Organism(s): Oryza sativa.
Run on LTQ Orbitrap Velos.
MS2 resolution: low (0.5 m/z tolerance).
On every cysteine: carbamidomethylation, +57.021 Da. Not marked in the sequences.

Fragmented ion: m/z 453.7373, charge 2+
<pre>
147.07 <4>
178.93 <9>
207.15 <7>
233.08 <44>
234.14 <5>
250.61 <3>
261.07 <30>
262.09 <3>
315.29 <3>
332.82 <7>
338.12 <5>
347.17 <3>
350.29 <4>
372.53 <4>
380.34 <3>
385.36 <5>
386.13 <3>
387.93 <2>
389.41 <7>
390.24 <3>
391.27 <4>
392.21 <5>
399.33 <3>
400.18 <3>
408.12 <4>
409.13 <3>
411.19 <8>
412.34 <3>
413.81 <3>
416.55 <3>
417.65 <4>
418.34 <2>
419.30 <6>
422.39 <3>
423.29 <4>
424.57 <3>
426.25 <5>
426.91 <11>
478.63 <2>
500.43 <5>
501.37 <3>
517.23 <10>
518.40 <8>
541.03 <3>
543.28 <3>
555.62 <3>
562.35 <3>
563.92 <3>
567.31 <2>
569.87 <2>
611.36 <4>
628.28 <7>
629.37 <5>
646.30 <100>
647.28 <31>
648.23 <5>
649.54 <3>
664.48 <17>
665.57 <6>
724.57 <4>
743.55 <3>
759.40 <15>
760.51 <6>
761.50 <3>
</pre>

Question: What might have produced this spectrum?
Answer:
1) M(ox)LEQKNK [99%]

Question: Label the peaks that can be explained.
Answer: 147.07 (y_1) | 517.23 (y_4) | 646.30 (y_5) | 759.40 (y_6) | 233.08 (a_2) | 261.07 (b_2 or y_2) | 647.28 (y_5 isotope) | 760.51 (y_6 isotope)

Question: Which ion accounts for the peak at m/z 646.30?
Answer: The m/z 646.30 peak is y_5, meaning the last 5 residues (EQKNK), charge 1+.

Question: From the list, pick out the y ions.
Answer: y1, y4, y5 and y6.